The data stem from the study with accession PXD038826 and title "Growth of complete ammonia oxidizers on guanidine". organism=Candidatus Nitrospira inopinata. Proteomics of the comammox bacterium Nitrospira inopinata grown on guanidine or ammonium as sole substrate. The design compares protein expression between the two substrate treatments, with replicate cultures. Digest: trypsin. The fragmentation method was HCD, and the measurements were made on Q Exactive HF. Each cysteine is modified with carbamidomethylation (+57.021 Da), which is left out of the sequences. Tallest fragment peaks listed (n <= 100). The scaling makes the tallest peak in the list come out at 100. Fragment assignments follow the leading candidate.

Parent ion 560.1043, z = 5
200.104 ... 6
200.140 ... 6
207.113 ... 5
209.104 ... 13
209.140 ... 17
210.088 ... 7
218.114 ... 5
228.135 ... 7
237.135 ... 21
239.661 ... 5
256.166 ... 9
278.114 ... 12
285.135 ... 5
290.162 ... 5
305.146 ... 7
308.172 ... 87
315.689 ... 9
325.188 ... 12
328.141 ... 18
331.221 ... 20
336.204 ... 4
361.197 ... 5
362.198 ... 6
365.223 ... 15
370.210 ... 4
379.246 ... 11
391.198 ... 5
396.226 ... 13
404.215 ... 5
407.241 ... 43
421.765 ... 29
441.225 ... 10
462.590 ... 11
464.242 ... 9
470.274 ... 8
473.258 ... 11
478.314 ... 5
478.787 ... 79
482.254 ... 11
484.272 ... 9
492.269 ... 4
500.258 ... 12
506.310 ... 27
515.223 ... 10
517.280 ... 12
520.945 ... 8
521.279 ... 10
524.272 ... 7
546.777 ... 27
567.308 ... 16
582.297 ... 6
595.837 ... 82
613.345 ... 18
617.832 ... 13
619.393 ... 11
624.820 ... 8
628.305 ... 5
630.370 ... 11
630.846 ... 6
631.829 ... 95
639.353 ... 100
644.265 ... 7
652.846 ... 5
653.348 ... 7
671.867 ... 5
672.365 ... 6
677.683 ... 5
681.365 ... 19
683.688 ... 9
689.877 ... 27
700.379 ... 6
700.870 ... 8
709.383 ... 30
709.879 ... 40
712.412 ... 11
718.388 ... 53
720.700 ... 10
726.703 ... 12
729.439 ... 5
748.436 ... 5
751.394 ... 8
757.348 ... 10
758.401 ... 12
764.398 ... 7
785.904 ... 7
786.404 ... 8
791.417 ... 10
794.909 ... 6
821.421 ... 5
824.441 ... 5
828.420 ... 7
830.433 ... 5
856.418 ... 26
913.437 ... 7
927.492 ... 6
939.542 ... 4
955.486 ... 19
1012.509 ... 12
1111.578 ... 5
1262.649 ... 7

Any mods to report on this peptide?
None.

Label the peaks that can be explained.
y11^2 at 639.353, b12^2 at 631.829, b3 at 308.172, y10^2 at 595.837, y8^2 at 478.787, y13^2 at 718.388, b4 at 407.241, b14^2 at 709.879, y13-H2O^2 at 709.383, y7^2 at 421.765, y12^2 at 689.877, b5 at 506.310, int(HV) at 237.135, y2 at 331.221, b13^2 at 681.365, y5-NH3 at 613.345, int(HV-CO) at 209.140, b11^2 at 567.308, y6^2 at 365.223, int(AH) at 209.104, y4 at 517.280, y20^3 at 726.703, y4-NH3 at 500.258, int(YN) at 278.114, y6-NH3 at 712.412, b6 at 619.393, a4 at 379.246, y5 at 630.370, y5^2 at 315.689, y19^3 at 683.688, b15-H2O^2 at 751.394, y8-NH3^2 at 470.274, b14-H2O^2 at 700.870, y21^3 at 764.398, int(NL) at 228.135, b12 at 1262.649, b16-H2O^2 at 794.909, y11-NH3^2 at 630.846, int(NL-CO) at 200.140, b13-H2O^2 at 672.365, b3-H2O at 290.162, b7 at 748.436, int(YNL) at 391.198, y6 at 729.439, a5 at 478.314, int(HVV) at 336.204, y8-NH3 at 939.542

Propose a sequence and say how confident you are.
VAHVVLEGRGDEVGTSAYNLVLGERR
Chance of being right: 99%

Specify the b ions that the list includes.
b3, b4, b5, b6, b7, b11, b12, b13 and b14.

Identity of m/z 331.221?
Ion y2 is the peak at m/z 331.221: the last 2 residues (RR), charge 1+.

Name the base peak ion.
m/z: 639.353 | Ion: y11^2 | Description: the last 11 residues (SAYNLVLGERR), charge 2+